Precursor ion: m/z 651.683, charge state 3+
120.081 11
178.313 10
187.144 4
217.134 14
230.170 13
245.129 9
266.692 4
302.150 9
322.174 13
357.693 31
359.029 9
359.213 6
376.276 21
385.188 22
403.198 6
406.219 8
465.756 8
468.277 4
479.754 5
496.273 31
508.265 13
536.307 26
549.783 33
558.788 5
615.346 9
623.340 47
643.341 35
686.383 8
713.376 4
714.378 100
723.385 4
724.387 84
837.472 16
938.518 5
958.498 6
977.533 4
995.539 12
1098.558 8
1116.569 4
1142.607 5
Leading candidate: (+229.16)-EHFAPFGTITSC(+57.02)K(+229.16)
ID confidence: very strong
Chemical formula: C83[13C]8H139N19[15N]2O24S; Calculated monoisotopic mass: 1952.0232 Da; Order taken from the database: none
Labelled peaks:
120.081 11 immonium F
178.313 10 n/a
187.144 4 n/a
217.134 14 int. PF-CO
230.170 13 cleaved tag
245.129 9 int. PF
266.692 4 n/a
302.150 9 int. PFG
322.174 13 b3^2+
357.693 31 b4^2+
359.029 9 n/a
359.213 6 b1
376.276 21 y1
385.188 22 n/a
403.198 6 int. PFGT
406.219 8 b5^2+
465.756 8 n/a
468.277 4 a2
479.754 5 b6^2+
496.273 31 b2
508.265 13 b7^2+
536.307 26 y2
549.783 33 b8-H2O^2+
558.788 5 b8^2+
615.346 9 a3
623.340 47 y3
643.341 35 b3
686.383 8 a4
713.376 4 n/a
714.378 100 b4
723.385 4 n/a
724.387 84 y4
837.472 16 y5
938.518 5 y6
958.498 6 b6
977.533 4 y7-H2O
995.539 12 y7
1098.558 8 b8-H2O
1116.569 4 b8
1142.607 5 y8

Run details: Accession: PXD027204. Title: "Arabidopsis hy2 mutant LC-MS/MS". The origin of the sample is Arabidopsis thaliana. Experimental condition: strain: Col-4; material: seedlings; genotype: wild type; medium: half-strength Murashige and Skoog, 1% sucrose, agar; fraction: 5. Digestion of the proteins employed trypsin. Instrument: Orbitrap Fusion Lumos; fragmentation: HCD.